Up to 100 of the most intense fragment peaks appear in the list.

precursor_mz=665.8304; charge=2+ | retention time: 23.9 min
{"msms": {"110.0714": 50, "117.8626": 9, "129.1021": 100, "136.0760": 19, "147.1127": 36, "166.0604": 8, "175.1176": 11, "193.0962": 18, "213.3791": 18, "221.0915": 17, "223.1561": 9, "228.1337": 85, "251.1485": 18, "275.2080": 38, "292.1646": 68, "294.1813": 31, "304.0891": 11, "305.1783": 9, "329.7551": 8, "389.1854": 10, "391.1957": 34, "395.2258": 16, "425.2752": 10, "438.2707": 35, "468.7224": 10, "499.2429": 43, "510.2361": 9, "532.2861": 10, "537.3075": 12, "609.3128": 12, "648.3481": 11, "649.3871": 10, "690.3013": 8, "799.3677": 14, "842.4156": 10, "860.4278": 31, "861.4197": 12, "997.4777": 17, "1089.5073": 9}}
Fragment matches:
mz,ion
147.11,y1
294.18,y2
395.23,y3
532.29,y4
860.43,y7
997.48,y8
499.24,y8(2+)
221.09,b2
799.37,b7
468.72,b8(2+)
129.10,y1-H2O
842.42,y7-H2O
510.24,b9-H2O(2+)
193.10,a2
110.07,imm. H
136.08,imm. Y
Assignment: GYIHDNVHTFK, 0.99
Modifications: none
Monoisotopic mass: 1329.6466 Da
Matched intensity: 49%
Backbone bonds with an ion: 7 of 10
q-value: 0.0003
Precursor neutral mass: 1329.646 Da
Residues whose order the peaks leave open: G1-Y2, D5-V7

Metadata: The specimen is from Maribacter sp. MAR_2009_72. The study asks how particle-associated Maribacter strains degrade laminarin without a canonical polysaccharide utilization locus. Maribacter sp. MAR_2009_72 was grown on limiting casamino acids alone or with added laminarin, glucose or galactose, in triplicate cultures, and whole-cell proteomes were compared. Conditions of this sample: strain: MAR_2009_72 (DSM 29384); material: cells; medium: HaHa_100V with 0.3 g/L casamino acids; treatment: galactose; dose: 2 g/L; time: harvest at OD600 0.25. Digestion enzyme: trypsin. MS/MS on Q Exactive HF, fragmentation by HCD.